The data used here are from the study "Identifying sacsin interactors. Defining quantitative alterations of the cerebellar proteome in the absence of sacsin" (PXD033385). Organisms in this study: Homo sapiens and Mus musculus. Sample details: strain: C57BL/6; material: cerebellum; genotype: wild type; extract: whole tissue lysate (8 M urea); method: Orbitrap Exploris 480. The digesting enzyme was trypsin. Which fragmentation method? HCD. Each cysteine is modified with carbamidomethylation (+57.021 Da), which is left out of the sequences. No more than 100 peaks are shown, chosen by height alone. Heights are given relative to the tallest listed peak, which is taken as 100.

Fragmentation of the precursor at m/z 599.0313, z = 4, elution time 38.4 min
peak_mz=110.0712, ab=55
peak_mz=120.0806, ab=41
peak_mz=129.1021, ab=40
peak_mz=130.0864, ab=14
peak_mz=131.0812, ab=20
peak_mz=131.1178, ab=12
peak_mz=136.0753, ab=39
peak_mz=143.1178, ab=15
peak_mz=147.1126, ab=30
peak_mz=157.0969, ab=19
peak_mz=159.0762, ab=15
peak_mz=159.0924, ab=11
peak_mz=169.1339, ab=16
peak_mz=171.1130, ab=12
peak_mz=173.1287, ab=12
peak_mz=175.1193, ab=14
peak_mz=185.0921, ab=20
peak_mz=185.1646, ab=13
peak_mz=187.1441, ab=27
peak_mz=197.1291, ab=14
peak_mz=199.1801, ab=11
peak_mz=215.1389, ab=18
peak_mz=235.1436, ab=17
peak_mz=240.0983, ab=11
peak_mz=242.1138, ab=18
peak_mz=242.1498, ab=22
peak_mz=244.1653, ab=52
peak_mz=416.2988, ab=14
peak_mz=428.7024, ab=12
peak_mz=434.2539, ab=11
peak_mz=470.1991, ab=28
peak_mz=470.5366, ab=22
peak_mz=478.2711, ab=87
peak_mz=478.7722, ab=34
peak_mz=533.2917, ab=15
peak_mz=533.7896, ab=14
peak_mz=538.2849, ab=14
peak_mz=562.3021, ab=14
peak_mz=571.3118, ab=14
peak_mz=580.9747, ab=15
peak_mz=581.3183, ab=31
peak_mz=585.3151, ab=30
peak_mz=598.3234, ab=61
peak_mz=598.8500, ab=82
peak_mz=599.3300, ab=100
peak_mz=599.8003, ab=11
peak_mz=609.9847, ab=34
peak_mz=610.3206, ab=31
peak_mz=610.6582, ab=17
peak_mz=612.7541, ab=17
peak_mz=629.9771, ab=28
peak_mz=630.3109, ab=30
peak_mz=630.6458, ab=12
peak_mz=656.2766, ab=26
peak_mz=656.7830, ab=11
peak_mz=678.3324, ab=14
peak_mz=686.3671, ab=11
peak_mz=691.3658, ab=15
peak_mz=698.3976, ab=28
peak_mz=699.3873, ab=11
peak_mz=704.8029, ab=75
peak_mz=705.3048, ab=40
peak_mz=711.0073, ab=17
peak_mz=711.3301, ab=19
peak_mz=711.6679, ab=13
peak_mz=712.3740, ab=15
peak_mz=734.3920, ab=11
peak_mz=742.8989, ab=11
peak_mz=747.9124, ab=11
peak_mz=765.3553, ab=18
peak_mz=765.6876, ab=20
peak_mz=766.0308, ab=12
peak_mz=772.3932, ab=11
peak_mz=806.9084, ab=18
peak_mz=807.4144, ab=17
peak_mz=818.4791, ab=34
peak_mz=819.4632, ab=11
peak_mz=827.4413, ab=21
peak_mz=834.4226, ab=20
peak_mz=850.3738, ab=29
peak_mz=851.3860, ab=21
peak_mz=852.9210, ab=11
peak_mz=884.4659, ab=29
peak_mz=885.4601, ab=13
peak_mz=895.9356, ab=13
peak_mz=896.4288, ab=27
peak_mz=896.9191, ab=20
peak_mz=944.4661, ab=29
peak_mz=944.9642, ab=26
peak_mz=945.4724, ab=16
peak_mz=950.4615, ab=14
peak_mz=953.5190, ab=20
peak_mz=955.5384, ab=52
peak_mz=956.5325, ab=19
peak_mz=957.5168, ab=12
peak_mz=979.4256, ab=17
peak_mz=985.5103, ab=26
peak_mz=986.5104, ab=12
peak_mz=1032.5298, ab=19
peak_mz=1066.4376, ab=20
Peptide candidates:
  ERWLLEGTPSSASEGDEDMRK (confidence 99%)
Calculated mass: 2392.0965 Da | Mass error: -0.2 ppm | Matched intensity: 24% | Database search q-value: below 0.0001
What each peak is:
- y1-H2O, 129.1021
- y1-NH3, 130.0864
- y1, 147.1126
- immonium W, 159.0924
- y3, 434.2539
- y13³⁺, 470.1991
- y13³⁺ iso1, 470.5366
- b4, 585.3151
- y11²⁺, 612.7541
- y12²⁺, 656.2766
- y12²⁺ iso1, 656.7830
- y5, 678.3324
- b5, 698.3976
- y13²⁺, 704.8029
- y13²⁺ iso1, 705.3048
- b6, 827.4413
- y7, 850.3738
- b7, 884.4659
- a8, 957.5168
- y8, 979.4256
- b8, 985.5103
- b8 iso1, 986.5104
- y9, 1066.4376